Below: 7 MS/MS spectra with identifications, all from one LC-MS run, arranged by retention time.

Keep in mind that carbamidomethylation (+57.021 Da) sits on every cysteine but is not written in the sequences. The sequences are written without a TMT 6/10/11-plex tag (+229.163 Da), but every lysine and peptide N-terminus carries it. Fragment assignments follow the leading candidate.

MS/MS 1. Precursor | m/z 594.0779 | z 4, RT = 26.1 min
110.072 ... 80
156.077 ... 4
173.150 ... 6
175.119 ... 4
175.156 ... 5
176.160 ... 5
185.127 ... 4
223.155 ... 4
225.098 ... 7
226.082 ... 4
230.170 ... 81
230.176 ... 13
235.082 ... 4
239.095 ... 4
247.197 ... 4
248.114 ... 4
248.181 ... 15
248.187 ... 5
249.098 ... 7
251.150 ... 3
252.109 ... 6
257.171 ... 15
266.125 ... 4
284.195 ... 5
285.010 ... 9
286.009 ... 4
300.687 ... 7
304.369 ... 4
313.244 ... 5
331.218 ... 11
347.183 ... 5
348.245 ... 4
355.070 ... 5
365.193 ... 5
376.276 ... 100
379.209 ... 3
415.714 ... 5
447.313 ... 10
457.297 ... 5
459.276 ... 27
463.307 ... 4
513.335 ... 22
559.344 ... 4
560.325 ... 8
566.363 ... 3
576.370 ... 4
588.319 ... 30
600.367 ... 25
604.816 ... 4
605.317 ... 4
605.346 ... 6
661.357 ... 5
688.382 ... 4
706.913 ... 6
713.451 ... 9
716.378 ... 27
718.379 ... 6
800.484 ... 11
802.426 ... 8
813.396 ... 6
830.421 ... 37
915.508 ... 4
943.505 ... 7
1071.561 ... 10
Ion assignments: 110.07 H immonium, 223.16 int(HL-CO), 225.10 int(HS), 230.17 tag ion, 251.15 int(HL), 252.11 int(NH), 257.17 y2++, 266.13 int(QH), 300.69 y3++, 331.22 b1, 365.19 int(HLN), 376.28 y1, 379.21 int(IQH), 459.28 b2, 513.34 y2, 560.33 a3, 588.32 b3, 600.37 y3, 604.82 b8++, 605.32 b8++ M+1, 661.36 b9++, 688.38 a4, 713.45 y4, 716.38 b4, 718.38 b10++, 800.48 y5, 802.43 a5, 813.40 b5-NH3, 830.42 b5, 915.51 a6, 943.51 b6, 1071.56 b7
Shortlist:
- TQEQNIQHLNHSLSHK as its M+1 isotope - firm, 99%
Cleavages seen: 15 of 15

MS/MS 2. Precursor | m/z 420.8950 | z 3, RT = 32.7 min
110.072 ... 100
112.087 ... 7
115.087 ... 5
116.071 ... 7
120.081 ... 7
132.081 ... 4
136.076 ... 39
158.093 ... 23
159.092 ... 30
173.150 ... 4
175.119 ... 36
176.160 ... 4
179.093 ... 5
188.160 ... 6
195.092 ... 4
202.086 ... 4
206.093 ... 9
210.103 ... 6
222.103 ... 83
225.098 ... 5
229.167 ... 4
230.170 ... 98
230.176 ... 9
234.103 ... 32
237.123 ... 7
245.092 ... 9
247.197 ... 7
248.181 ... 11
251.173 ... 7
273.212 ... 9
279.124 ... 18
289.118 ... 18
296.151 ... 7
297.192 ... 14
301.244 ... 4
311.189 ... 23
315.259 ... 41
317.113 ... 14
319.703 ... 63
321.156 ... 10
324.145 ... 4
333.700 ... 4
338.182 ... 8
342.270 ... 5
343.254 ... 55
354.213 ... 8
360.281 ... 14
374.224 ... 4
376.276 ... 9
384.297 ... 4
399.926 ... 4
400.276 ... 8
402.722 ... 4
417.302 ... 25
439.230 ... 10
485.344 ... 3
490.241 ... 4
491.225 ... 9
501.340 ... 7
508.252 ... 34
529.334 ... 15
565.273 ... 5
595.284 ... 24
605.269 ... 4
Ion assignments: 110.07 H immonium, 112.09 R-NH3 immonium, 136.08 Y immonium, 158.09 y1-NH3, 159.09 W immonium, 175.12 y1, 225.10 int(HS), 230.17 tag ion, 296.15 int(WH-CO), 315.26 a1, 321.16 y2-NH3, 324.15 int(WH), 333.70 b3++, 338.18 y2, 343.25 b1, 402.72 b5-H2O++, 439.23 y3, 490.24 y4-H2O, 491.23 y4-NH3, 501.34 a2, 508.25 y4, 529.33 b2, 595.28 y5
Shortlist:
- IWHSS[Dehydrated]TYR - good, 90%
Cleavages seen: 7 of 7

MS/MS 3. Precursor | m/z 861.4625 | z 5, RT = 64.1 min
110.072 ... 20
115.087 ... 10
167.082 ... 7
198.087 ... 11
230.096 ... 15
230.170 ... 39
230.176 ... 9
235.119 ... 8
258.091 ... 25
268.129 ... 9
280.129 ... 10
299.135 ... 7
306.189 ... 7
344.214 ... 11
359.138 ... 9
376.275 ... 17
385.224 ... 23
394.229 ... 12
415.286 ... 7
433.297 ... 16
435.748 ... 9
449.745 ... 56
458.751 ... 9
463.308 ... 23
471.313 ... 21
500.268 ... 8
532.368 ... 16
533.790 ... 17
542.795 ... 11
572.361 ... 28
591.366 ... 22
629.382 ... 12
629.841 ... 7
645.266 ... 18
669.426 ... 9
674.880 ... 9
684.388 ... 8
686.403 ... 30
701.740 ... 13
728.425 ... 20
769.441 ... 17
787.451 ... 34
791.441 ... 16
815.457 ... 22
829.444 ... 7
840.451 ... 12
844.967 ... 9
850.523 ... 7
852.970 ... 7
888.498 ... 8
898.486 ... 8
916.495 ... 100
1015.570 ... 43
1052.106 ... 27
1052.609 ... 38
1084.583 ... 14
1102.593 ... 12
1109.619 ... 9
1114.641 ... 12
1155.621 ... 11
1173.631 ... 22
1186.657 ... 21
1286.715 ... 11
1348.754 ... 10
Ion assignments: 110.07 H immonium, 230.10 int(PC-CO), 230.17 tag ion, 235.12 int(PH), 258.09 int(PC), 359.14 int(PCT), 376.28 y1, 415.29 int(GK), 463.31 y2, 471.31 b3, 572.36 b4, 591.37 y3, 629.38 b5, 645.27 int(PCTTNA), 674.88 y10++, 684.39 int(PGN[Deamidated]GK), 686.40 b6, 701.74 y16+++, 728.43 y4, 769.44 b7-H2O, 787.45 b7, 791.44 y19+++, 815.46 y5, 844.97 y14++, 888.50 a8, 898.49 b8-H2O, 916.50 b8, 1015.57 b9, 1052.11 y16++, 1052.61 y16++ M+1, 1084.58 b10-H2O, 1102.59 b10, 1109.62 y17++, 1114.64 y8, 1155.62 b11-H2O, 1173.63 b11, 1186.66 y19++, 1286.72 b12, 1348.75 y10
Shortlist:
- GALTGGTEVSALPCTTNAPGN[Deamidated]GKPVGSPHVVTSHQSK as its M+1 isotope - good, 90%
Cleavages seen: 21 of 36

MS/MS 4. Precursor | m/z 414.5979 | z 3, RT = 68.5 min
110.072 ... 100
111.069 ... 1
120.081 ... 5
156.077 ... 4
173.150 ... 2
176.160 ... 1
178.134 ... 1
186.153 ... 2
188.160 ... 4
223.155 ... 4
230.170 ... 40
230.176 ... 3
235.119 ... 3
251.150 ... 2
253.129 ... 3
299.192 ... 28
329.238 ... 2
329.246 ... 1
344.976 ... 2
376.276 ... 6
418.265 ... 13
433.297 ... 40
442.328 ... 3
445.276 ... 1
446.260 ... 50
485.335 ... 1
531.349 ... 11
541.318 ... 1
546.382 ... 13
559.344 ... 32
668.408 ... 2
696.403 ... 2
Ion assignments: 110.07 H immonium, 120.08 F immonium, 223.16 int(LH-CO), 230.17 tag ion, 251.15 int(LH), 299.19 b1, 376.28 y1, 418.27 a2, 433.30 y2, 446.26 b2, 531.35 a3, 546.38 y3, 559.34 b3, 668.41 a4, 696.40 b4
Shortlist:
- S[Dehydrated]FLHIGK - good, 90%
Cleavages seen: 6 of 6

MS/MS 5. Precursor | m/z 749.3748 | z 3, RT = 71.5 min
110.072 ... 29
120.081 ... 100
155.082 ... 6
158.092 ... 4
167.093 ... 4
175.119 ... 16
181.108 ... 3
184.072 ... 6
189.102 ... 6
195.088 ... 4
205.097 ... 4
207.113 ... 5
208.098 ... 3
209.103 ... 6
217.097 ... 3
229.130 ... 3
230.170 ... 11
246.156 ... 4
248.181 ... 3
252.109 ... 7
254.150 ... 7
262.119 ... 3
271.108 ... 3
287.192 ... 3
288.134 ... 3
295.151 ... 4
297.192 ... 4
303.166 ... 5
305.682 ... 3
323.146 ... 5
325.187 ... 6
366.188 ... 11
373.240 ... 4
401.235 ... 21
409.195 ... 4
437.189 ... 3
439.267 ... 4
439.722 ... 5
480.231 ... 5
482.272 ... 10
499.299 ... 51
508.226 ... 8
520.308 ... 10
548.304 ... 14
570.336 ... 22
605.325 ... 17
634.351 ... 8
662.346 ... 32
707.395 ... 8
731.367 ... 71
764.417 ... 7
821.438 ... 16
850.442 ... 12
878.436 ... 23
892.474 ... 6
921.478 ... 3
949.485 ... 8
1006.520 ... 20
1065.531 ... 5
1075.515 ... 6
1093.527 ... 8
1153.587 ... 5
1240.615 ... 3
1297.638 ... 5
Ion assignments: 110.07 H immonium, 120.08 F immonium, 155.08 int(PG), 158.09 y1-NH3, 167.09 int(GH-CO), 175.12 y1, 181.11 int(HA-CO), 184.07 int(GGS[Dehydrated]), 189.10 int(S[Dehydrated]F-CO), 195.09 int(GH), 205.10 int(FG), 209.10 int(HA), 217.10 int(S[Dehydrated]F), 229.13 y2-NH3, 230.17 tag ion, 246.16 y2, 252.11 int(GGH), 254.15 int(PGV), 262.12 int(NF), 287.19 b1, 288.13 int(S[Dehydrated]FA), 323.15 int(AGGH), 325.19 int(APGV), 373.24 a2, 401.24 b2, 482.27 y5-NH3, 499.30 y5, 520.31 a3, 548.30 b3, 570.34 y6, 605.33 b4, 634.35 a5, 662.35 b5, 707.40 y7, 731.37 b6, 764.42 y8, 821.44 y9, 850.44 a7, 878.44 b7, 892.47 y10, 1006.52 y12, 1065.53 a10, 1075.52 b10-H2O, 1093.53 b10, 1153.59 y13
Shortlist:
- GNFGGS[Dehydrated]FAGSFGGAGGHAPGVAR - good, 90%
Cleavages seen: 17 of 22

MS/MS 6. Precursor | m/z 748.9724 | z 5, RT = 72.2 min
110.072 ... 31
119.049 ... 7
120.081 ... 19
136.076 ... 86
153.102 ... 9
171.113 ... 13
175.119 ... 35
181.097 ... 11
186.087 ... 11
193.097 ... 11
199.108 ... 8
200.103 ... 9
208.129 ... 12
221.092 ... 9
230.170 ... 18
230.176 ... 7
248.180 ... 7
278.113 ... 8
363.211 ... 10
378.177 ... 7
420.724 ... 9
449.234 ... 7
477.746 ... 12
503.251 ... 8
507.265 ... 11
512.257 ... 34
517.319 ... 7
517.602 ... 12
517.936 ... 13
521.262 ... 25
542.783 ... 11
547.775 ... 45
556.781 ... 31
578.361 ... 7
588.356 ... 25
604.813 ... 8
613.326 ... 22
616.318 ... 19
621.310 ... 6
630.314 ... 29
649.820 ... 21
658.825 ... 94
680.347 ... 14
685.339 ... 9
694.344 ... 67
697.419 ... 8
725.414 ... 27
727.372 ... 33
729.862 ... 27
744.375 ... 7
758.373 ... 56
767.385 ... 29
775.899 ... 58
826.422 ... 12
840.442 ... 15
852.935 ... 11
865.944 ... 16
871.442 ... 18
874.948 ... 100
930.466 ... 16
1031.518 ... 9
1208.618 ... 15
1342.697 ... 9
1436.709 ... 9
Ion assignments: 110.07 H immonium, 120.08 F immonium, 136.08 Y immonium, 171.11 int(PT-CO), 175.12 y1, 181.10 int(PT-H2O), 186.09 int(GGA), 193.10 int(GY-CO), 199.11 int(PT), 200.10 int(AQ), 221.09 int(GY), 230.17 tag ion, 278.11 int(GYG), 363.21 b5++, 420.72 b6++, 449.23 b7++, 477.75 b8++, 512.26 b9-H2O++, 517.32 b3, 517.60 y13+++, 517.94 y13+++ M+1, 521.26 b9++, 547.78 b10-H2O++, 556.78 b10++, 588.36 b4, 604.81 y10-NH3++, 613.33 y10++, 621.31 b11-H2O++, 630.31 b11++, 649.82 b12-H2O++, 658.83 b12++, 685.34 b13-H2O++, 694.34 b13++, 697.42 a5, 725.41 b5, 727.37 y12++, 729.86 b14++, 758.37 b15++, 767.39 y13-NH3++, 775.90 y13++, 826.42 y14++, 840.44 b6, 865.94 y15-H2O++, 871.44 y7, 874.95 y15++, 930.47 y16-NH3++, 1031.52 y19++, 1208.62 y10-NH3, 1436.71 y12-NH3
Shortlist:
- LSSAHN[Deamidated]GGSAFGAAGYGGAQPTPPMPTRPVSFHER as its M+1 isotope - good, 90%
Cleavages seen: 21 of 34

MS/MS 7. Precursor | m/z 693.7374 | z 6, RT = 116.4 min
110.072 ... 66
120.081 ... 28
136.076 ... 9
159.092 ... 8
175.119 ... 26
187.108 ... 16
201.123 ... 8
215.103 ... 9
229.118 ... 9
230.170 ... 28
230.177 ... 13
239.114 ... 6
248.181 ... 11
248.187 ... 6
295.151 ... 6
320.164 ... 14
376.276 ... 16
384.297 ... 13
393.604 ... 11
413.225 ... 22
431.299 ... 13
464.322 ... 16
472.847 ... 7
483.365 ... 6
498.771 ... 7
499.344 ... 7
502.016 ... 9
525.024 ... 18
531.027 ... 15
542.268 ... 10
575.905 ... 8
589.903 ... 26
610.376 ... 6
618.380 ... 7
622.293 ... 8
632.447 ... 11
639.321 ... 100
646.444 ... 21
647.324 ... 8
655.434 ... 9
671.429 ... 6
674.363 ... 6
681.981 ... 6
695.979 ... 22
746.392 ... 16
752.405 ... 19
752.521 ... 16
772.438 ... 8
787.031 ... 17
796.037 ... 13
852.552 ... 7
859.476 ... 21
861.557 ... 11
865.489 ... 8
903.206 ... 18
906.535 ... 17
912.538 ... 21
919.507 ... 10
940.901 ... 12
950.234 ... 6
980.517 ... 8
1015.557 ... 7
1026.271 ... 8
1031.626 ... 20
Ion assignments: 110.07 H immonium, 120.08 F immonium, 175.12 y1, 187.11 int(VS), 201.12 int(IS), 215.10 int(DV), 229.12 int(ID), 230.17 tag ion, 239.11 int(TH), 295.15 y2-NH3, 320.16 y5++, 393.60 b4+++, 413.23 y3, 431.30 b5+++, 464.32 b6+++, 472.85 b2++, 502.02 b7+++, 531.03 b8+++, 542.27 y4, 589.90 b4++, 622.29 y5-NH3, 639.32 y5, 646.44 b5++, 695.98 b6++, 752.41 y6, 752.52 b7++, 787.03 b8-H2O++, 796.04 b8++, 852.55 b9-H2O++, 861.56 b9++, 865.49 y7, 912.54 b18+++, 950.23 b19+++, 980.52 y8, 1026.27 b21+++, 1031.63 b12++
Shortlist:
- KKPHIVISMPQDFRPVSSIIDVDILPETHR as its M+2 isotope - firm, 99%
Cleavages seen: 18 of 29

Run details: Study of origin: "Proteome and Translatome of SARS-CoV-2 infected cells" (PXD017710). The sample material stems from Homo sapiens. Recorded for this sample: run type: fraction series; material: cells; fraction: 8. Peptides were produced with trypsin as the protease. These are HCD spectra acquired on Q Exactive HF.